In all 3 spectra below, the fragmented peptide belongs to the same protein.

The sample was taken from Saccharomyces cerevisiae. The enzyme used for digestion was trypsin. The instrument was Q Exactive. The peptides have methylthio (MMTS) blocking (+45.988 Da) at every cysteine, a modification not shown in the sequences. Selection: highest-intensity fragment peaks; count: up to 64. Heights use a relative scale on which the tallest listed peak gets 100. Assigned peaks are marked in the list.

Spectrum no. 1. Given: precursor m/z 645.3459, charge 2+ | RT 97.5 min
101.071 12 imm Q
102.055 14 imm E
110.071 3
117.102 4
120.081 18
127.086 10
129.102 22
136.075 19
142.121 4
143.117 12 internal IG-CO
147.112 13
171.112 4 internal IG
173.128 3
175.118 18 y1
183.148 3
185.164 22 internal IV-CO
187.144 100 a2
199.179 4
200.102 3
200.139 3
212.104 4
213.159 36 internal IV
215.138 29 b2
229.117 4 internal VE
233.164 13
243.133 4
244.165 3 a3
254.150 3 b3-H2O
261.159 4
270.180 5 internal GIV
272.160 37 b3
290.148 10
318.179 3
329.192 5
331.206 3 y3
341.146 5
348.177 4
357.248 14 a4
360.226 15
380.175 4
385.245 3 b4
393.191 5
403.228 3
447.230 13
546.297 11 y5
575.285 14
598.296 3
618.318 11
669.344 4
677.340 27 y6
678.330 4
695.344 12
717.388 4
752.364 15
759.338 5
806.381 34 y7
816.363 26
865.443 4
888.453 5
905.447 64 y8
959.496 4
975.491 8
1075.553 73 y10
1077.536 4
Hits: {"TIGIVEMSQGVR": "99%"}

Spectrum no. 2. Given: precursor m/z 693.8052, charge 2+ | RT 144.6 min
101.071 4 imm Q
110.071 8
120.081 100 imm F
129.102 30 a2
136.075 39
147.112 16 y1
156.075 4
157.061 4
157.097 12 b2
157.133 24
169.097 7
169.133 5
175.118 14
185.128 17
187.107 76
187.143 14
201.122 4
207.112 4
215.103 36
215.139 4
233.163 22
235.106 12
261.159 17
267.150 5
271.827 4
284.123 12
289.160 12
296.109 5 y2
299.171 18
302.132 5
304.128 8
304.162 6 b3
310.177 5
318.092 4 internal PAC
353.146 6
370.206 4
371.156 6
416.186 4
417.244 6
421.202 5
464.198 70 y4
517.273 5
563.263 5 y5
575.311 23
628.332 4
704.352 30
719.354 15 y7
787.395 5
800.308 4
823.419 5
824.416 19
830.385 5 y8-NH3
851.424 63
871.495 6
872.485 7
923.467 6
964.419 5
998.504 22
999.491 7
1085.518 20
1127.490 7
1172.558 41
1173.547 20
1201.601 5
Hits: {"GVFSCQGVVPACK": "99%"}

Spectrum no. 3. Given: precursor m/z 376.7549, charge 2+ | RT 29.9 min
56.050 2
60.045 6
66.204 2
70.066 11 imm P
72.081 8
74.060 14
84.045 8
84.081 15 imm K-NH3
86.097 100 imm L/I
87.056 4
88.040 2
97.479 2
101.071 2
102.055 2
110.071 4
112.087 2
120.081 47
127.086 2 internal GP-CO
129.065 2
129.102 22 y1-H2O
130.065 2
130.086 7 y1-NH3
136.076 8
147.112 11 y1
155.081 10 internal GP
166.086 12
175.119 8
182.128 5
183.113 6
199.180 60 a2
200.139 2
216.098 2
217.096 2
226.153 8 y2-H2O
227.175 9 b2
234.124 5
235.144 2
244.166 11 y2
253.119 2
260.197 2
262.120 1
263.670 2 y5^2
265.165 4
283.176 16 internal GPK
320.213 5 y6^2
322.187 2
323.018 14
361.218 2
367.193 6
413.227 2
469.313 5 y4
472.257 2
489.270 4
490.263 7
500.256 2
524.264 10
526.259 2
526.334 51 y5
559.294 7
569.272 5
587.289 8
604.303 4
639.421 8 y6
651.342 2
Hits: {"LIGPKPK": "95%"}

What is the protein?
Urea amidolyase (DUR1,2, P32528).